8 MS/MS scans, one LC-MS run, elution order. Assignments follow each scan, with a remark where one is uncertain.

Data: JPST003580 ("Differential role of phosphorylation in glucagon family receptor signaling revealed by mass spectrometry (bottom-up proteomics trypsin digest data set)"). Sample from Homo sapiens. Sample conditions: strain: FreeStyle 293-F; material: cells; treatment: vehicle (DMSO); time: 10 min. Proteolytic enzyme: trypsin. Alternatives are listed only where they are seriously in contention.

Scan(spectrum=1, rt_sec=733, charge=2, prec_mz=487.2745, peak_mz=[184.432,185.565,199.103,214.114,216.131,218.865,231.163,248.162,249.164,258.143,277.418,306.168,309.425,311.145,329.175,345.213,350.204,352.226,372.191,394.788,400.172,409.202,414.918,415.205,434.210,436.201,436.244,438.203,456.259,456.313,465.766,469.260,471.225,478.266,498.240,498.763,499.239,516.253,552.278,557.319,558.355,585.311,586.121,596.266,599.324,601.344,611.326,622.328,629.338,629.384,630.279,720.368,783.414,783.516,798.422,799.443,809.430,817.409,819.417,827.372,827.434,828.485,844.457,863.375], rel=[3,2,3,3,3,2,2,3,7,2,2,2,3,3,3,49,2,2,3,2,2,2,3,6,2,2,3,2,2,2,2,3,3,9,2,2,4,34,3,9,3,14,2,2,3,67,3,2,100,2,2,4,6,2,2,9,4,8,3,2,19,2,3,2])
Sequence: (cam)-RNSTIPTK 60%
What each peak is: y2 (248.162), y3 (345.213), b3 (415.205), b4 (516.253), b5 (629.338), b7 (827.434), b2-NH3 (311.145), b4-H2O (498.240), b5-H2O (611.326), b5-H2O++ (306.168), b7-H2O (809.430), a5 (601.344), a7 (799.443), precursor-H2O++ (478.266)

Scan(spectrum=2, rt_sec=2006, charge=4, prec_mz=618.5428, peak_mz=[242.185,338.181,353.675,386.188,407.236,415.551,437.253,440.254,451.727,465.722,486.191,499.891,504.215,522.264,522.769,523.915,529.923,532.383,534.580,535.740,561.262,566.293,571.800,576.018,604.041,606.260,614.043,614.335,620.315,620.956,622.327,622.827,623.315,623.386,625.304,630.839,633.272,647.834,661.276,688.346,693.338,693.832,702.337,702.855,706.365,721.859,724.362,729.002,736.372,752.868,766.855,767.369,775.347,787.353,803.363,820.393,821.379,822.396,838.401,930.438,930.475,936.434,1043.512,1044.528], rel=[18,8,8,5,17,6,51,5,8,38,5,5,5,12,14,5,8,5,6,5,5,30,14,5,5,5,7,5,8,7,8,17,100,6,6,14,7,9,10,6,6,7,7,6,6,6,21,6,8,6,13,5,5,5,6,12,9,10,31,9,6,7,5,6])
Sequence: (cam)-VLHEAEGHIVTC(cam)ETNTGEVYR 60%; alternatively VLH(cam)EAEGHIVTC(cam)ETNTGEVYR 10%
Same sequence; the site is what is uncertain.
What each peak is (first sequence): y2 (338.181), y3 (437.253), y4 (566.293), y5 (623.315), y6 (724.362), y7 (838.401), b3 (407.236), b6 (736.372), b8 (930.438), b8++ (465.722), b9 (1043.512), b9++ (522.264), b10++ (571.800), b11++ (622.327), b12++ (702.337), b13++ (766.855), y6-H2O (706.365), y6-H2O++ (353.675), y7-H2O (820.393), y7-NH3 (821.379), y10-NH3++ (606.260), b12-H2O++ (693.338), a2 (242.185), precursor-H2O++++ (614.043), b9++ iso1 (522.769)

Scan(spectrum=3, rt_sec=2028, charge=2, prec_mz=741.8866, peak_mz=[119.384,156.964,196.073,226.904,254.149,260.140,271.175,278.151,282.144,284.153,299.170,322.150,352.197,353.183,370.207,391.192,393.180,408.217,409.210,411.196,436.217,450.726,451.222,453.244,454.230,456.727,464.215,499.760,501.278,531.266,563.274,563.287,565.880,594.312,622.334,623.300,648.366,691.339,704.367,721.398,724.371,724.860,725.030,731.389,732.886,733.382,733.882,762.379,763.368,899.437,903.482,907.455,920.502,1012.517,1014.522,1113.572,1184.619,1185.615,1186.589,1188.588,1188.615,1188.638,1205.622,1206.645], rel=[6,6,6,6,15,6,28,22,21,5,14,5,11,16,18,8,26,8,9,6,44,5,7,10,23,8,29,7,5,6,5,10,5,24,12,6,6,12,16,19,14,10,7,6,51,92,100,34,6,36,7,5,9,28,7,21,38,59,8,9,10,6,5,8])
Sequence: (cam)-QIATLHAQVADMK 40%
What each peak is: y2 (278.151), y3 (393.180), y4 (464.215), y5 (563.287), y6 (691.339), y7 (762.379), y8 (899.437), y9 (1012.517), y10 (1113.572), y11 (1184.619), b2 (299.170), b3 (370.207), b6 (721.398), b8 (920.502), b11 (1205.622), y2-H2O (260.140), b2-NH3 (282.144), b3-H2O (352.197), b3-NH3 (353.183), b4-H2O (453.244), b4-NH3 (454.230), b6-NH3 (704.367), b8-NH3 (903.482), b9-H2O++ (501.278), b11-NH3 (1188.588), b11-H2O++ (594.312), a2 (271.175), precursor-H2O++ (732.886), precursor-NH3++ (733.382), precursor-NH3++ iso1 (733.882)

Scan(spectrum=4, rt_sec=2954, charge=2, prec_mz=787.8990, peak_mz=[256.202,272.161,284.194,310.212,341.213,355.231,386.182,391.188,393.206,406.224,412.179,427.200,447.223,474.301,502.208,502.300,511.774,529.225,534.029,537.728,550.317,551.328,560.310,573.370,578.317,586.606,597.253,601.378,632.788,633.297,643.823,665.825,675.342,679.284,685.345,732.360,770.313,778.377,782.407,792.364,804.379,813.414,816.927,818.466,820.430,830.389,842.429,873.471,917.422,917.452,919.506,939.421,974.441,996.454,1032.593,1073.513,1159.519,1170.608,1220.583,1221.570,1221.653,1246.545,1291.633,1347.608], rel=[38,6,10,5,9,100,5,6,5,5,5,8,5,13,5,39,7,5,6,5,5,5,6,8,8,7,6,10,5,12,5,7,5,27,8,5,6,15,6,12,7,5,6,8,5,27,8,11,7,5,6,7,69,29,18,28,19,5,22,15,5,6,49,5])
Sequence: (cam)-IIAFVGSPVEDNEK 40%
What each peak is: y7 (830.389), y8 (917.422), y9 (974.441), y10 (1073.513), y11 (1220.583), y12 (1291.633), b2 (284.194), b3 (355.231), b4 (502.300), b5 (601.378), a2 (256.202)

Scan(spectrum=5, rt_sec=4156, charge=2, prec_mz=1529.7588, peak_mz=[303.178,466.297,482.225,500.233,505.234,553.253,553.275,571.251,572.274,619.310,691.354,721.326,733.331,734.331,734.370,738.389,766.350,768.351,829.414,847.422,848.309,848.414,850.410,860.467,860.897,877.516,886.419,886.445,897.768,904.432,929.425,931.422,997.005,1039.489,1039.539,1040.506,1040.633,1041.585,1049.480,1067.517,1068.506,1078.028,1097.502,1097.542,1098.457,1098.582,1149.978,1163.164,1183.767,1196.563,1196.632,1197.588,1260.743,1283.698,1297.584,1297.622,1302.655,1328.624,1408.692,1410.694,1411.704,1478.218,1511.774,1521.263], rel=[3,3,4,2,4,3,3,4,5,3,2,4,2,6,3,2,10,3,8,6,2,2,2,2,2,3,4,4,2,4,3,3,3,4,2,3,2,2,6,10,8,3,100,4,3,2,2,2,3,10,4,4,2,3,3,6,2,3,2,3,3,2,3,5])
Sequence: (cam)-EIAEAYLGYPVTNAVITVPAYFNDSQR 70%
What each peak is: y2 (303.178), y4 (505.234), y6 (766.350), y7 (929.425), y9 (1097.502), y10 (1196.563), y11 (1297.622), y12 (1410.694), y19++ (1078.028), b4 (500.233), b6 (734.331), b7 (847.422), b8 (904.432), b9 (1067.517), y20-H2O++ (1097.542), b4-H2O (482.225), b5-H2O (553.253), b7-H2O (829.414), b8-H2O (886.419), b9-H2O (1049.480), precursor-NH3++ (1521.263), y12 iso1 (1411.704)

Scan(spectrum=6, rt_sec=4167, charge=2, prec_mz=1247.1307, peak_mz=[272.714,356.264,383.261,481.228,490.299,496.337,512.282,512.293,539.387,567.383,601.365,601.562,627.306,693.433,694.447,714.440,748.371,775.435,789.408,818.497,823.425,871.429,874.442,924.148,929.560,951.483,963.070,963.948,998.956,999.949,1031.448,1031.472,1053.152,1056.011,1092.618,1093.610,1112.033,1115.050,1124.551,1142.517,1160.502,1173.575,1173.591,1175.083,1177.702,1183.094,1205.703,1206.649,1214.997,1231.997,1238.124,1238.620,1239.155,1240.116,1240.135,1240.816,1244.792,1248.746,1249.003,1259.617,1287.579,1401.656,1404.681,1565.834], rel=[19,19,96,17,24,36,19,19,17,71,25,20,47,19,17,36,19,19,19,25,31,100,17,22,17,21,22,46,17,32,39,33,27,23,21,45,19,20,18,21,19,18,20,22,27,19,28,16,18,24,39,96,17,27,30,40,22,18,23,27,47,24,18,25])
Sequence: GLVLIAFSQYLQQ(deam)C(cam)PFDEHVK 75%; alternatively GLVLIAFSQYLQ(deam)QC(cam)PFDEHVK 15%
Same sequence; the site is what is uncertain.
What each peak is (first sequence): y4 (512.282), y5 (627.306), y7 (871.429), y8 (1031.472), y9 (1160.502), y11 (1401.656), y15++ (963.948), y17++ (1056.011), b4 (383.261), b6 (567.383), b9 (929.560), b10 (1092.618), b11 (1205.703), b19++ (1124.551), y9-H2O (1142.517), a11 (1177.702), precursor-H2O++ (1238.124), precursor-NH3++ (1238.620)

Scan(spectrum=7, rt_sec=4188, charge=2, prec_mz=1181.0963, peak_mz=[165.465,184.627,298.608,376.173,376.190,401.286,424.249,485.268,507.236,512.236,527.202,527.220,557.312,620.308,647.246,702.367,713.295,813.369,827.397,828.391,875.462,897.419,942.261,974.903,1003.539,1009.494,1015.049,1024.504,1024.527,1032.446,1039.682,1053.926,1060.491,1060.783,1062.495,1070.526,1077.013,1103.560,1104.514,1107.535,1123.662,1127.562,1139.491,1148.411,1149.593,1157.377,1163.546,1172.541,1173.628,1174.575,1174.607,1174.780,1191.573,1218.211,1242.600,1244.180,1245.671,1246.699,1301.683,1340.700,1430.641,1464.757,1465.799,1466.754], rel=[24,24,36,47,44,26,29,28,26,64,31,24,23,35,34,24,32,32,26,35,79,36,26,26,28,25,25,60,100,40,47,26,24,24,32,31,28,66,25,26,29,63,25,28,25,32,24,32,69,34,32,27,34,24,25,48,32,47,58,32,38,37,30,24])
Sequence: SINPDEAVAYGAAVQAAILM(cam)GDK 35%
What each peak is: y5 (620.308), y8 (875.462), y9 (1003.539), y11 (1173.628), y13 (1301.683), y14 (1464.757), b9 (897.419), b10 (1060.491)

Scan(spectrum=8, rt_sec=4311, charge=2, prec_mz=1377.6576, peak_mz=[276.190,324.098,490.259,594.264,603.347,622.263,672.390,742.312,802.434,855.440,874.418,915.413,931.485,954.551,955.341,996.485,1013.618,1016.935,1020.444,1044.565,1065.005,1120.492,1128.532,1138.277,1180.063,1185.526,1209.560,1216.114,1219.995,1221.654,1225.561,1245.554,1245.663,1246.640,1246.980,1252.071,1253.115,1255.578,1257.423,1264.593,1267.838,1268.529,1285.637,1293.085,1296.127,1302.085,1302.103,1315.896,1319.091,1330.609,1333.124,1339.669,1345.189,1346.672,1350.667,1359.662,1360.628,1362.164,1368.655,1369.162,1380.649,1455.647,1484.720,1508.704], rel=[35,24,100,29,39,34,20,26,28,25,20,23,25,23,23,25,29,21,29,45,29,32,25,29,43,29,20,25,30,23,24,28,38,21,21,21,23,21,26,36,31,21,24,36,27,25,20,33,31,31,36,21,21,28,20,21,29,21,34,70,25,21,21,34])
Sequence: YC(cam)GQLQ(deam)M(ox)IQEQISNLEAQITDVR 25%; alternatively YC(cam)GQLQM(ox)IQ(deam)EQISNLEAQITDVR 25%; alternatively YC(cam)GQLQM(ox)IQEQISN(deam)LEAQITDVR 20%
Same sequence; the site is what is uncertain.
What each peak is (first sequence): y4 (490.259), y5 (603.347), y7 (802.434), y8 (931.485), y9 (1044.565), y11 (1245.663), y21++ (1216.114), y22++ (1296.127), b2 (324.098), b5 (622.263), b10 (1268.529), precursor-H2O++ (1368.655), precursor-NH3++ (1369.162)